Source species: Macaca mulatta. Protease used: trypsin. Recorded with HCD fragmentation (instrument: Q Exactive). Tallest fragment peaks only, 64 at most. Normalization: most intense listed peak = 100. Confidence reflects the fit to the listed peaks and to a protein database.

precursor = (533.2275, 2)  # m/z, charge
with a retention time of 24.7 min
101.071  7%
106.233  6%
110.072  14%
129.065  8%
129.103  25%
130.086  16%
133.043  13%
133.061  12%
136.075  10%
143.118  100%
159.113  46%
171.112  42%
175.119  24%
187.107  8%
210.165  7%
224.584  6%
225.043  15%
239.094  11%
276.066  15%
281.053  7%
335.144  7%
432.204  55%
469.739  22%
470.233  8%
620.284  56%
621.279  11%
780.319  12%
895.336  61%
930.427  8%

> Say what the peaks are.
* 175.12 = y1
* 335.14 = y2
* 432.20 = y3
* 620.28 = y5
* 780.32 = y6
* 895.34 = y7
* 171.11 = b2
* 143.12 = a2
* 276.07 = int(DC[+57.0215])
* 133.04 = imm. C(cam)

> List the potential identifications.
GIDC[+57.0215]STPC[+57.0215]R (99%)